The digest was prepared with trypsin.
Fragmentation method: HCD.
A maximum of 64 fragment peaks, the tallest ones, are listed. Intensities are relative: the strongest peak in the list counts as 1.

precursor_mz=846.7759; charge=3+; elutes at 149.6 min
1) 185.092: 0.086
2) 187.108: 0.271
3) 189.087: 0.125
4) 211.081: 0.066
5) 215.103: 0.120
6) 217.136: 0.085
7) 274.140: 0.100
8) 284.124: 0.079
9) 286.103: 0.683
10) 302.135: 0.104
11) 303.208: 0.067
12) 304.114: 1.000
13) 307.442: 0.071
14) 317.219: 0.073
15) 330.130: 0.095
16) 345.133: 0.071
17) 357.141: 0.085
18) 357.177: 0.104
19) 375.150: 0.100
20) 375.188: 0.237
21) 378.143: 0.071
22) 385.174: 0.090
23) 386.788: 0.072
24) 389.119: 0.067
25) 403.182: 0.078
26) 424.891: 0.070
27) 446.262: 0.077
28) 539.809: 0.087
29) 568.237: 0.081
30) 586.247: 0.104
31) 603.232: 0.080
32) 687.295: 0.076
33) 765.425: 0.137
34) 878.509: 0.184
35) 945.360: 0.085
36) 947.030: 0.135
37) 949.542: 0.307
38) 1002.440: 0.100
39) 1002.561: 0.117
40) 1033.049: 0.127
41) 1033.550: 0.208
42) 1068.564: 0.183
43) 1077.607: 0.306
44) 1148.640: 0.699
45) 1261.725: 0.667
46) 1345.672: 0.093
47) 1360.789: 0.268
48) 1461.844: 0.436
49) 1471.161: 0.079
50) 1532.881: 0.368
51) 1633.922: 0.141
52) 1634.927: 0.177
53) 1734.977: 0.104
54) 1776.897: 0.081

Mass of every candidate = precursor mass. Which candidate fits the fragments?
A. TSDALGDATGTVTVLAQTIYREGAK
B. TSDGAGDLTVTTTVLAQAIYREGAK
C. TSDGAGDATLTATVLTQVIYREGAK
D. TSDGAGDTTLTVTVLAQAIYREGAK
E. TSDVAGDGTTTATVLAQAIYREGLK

Chosen: E (TSDVAGDGTTTATVLAQAIYREGLK). Counting the matched b and y ions gives 3 for A, 2 for B, 2 for C, 2 for D and 19 for E.

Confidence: secure, 99%
Peak annotations: [(317.219, "y3"), (446.262, "y4"), (765.425, "y6"), (878.509, "y7"), (949.542, "y8"), (1077.607, "y9"), (1148.640, "y10"), (1261.725, "y11"), (1360.789, "y12"), (1461.844, "y13"), (1532.881, "y14"), (1633.922, "y15"), (1734.977, "y16"), (947.030, "y18++"), (1033.049, "y20++"), (1068.564, "y21++"), (189.087, "b2"), (304.114, "b3"), (403.182, "b4"), (286.103, "b3-H2O"), (385.174, "b4-H2O"), (375.188, "a4"), (187.108, "internal DV-CO"), (215.103, "internal DV"), (274.140, "internal TTA"), (284.124, "internal SDV-H2O"), (302.135, "internal SDV"), (375.150, "internal DGTT"), (1033.550, "y20++ M+1"), (1634.927, "y15 M+1")]